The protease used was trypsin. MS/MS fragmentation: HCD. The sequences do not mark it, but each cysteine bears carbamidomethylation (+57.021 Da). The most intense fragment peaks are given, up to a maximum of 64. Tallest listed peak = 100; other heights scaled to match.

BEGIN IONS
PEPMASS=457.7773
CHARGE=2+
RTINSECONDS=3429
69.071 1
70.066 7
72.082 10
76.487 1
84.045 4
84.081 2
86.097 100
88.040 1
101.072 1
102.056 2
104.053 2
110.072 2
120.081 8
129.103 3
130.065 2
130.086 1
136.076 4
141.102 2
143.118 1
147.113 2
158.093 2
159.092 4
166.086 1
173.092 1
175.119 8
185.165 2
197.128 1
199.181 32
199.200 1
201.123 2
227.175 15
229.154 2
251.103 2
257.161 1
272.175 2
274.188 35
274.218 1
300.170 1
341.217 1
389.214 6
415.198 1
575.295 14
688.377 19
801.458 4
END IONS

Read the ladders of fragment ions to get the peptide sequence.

Converting the precursor at m/z 457.7773 (2+) to neutral mass gives 913.540 Da.

The y series goes from the C-terminus, and its starting value is water plus a proton (19.018):
y1 175.119: +156.101 = R
y2 274.188: +99.069 = V
y3 389.214: +115.026 = D
y4 575.295: +186.081 = W
y5 688.377: +113.082 = L/I
y6 801.458: +113.081 = L/I
The whole peptide (MH+) lies 113.09 above the last y ion, matching L/I

This spectrum was matched to LLIWDVR, which has a computed mass of 913.539 Da. The ladders do not distinguish L from I.

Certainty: 99%
Peak labels: V immonium = 72.082; L/I immonium = 86.097; D immonium = 88.040; y1-NH3 = 158.093; W immonium = 159.092; y1 = 175.119; a2 = 199.181; b2 = 227.175; y2-NH3 = 257.161; IW-CO internal = 272.175; y2 = 274.188; IW internal = 300.170; y3 = 389.214; IWD internal = 415.198; y4 = 575.295; y5 = 688.377; y6 = 801.458